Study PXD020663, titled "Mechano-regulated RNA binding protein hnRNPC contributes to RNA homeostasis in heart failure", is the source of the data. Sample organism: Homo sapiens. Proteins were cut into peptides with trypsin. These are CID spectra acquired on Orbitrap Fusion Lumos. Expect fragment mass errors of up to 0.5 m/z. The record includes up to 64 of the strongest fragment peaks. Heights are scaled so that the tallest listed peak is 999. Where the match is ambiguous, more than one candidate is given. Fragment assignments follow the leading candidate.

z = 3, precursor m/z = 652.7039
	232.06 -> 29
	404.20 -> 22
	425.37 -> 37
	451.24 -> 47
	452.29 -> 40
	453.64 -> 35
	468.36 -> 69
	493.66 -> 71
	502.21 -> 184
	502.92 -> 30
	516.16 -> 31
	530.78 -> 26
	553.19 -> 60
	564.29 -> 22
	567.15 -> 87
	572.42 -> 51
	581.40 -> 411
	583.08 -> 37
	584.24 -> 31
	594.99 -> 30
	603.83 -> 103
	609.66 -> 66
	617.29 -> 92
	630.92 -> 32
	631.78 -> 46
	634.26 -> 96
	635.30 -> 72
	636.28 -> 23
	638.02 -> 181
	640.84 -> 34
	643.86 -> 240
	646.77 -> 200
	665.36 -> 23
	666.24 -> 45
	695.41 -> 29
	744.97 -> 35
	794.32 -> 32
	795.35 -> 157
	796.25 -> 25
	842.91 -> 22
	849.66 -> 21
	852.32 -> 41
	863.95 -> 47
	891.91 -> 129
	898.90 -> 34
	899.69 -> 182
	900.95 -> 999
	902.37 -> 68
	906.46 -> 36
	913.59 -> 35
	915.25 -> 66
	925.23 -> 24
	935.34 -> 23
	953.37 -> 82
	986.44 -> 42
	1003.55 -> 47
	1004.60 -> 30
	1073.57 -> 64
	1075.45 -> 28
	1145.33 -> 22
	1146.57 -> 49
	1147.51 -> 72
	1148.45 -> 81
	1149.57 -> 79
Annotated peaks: 906.46: y9, 453.64: y9++, 1003.55: y10 +P, 502.21: y10++, 581.40: y12++ +GT, 744.97: y15++ +VVE, 567.15: b2 +[TMTpro]-YV, 666.24: b3 +V, 795.35: b4 +E, 852.32: b5 +G, 953.37: b6 +T, 842.91: b14++, 891.91: b15++ +P, 646.77: p-H2O+++, 796.25: b4 isotope, 1004.60: y10 isotope
Interpretation: [TMTpro]-YVVEGTPGPGLGPRPR
Match probability: 0.99
Elemental formula: C82[13C]7H143N23[15N]2O24
Precursor error: -0.7 ppm
Cleavages seen: 9 of 15
Protein match: Synaptopodin 2-like protein (SYNPO2L, Q9H987)